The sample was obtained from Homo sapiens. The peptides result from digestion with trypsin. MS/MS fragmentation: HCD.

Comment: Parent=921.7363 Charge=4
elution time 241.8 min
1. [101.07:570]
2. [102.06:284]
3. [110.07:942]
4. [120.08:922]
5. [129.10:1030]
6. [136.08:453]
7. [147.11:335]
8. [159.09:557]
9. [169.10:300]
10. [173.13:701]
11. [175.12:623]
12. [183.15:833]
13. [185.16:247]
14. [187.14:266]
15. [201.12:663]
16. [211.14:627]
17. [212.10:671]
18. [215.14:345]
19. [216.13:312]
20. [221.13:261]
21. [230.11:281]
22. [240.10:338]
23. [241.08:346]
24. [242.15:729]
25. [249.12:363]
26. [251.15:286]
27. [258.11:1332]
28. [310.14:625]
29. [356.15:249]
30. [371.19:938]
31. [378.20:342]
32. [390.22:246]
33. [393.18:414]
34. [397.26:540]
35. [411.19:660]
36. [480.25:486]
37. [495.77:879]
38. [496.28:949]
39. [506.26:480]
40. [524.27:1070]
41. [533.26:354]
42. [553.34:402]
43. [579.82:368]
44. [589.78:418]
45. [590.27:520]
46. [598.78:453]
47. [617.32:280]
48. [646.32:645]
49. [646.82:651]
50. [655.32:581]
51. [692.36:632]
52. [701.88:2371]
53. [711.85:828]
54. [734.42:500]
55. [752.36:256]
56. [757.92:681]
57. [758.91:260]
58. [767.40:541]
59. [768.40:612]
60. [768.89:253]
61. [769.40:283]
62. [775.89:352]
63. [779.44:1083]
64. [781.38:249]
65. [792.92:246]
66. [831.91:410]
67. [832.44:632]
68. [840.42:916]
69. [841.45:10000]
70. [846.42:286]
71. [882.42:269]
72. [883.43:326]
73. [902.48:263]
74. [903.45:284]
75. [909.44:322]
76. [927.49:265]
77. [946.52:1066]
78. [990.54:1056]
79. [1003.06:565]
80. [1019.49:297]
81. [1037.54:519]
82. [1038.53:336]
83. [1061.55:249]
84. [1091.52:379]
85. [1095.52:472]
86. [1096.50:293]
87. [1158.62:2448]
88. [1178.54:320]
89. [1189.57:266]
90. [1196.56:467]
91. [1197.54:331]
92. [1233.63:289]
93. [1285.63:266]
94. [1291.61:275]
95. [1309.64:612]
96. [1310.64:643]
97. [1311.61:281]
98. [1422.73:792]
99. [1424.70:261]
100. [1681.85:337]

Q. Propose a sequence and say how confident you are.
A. SLESLNHQGETLLQELPIPPDTLPAPNPEGVHLK, probability 0.99

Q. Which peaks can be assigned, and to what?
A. y1 at 147.11; y3 at 397.26; y5 at 553.34; y7 at 779.44; y7^2 at 390.22; y9 at 990.54; y9^2 at 495.77; y11 at 1158.62; y11^2 at 579.82; y15^2 at 792.92; y16^2 at 841.45; y18^2 at 946.52; y19^2 at 1003.06; b2 at 201.12; b7 at 781.38; b8 at 909.44; b10 at 1095.52; b11 at 1196.56; b11^2 at 598.78; b12 at 1309.64; b12^2 at 655.32; b13 at 1422.73; b13^2 at 711.85; b14^2 at 775.89; b15^2 at 840.42; y1-18 at 129.10; y16-18^2 at 832.44; b11-18 at 1178.54; b11-18^2 at 589.78; b11-17^2 at 590.27; b12-18 at 1291.61; b12-18^2 at 646.32; b12-17^2 at 646.82; b15-17^2 at 831.91; a2 at 173.13; internal PA at 169.10; internal LP-28 at 183.15; internal TL-28 at 187.14; internal LP at 211.14; internal PN at 212.10; internal TL at 215.14; internal QE-28 at 230.11; internal QE-18 at 240.10; internal LQ at 242.15; internal HL at 251.15; internal QE at 258.11; internal PPD at 310.14; internal LQE at 371.19; internal PPDT at 411.19; internal PPDTL at 524.27; immonium Q at 101.07; immonium E at 102.06; immonium H at 110.07; y9^2 iso1 at 496.28; b12 iso1 at 1310.64

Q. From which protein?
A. Protein SPATA31F1 (SPATA31F1, Q6ZU69), residues 929 to 962.

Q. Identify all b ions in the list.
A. b2, b7, b8, b10, b11, b12, b13, b14 and b15.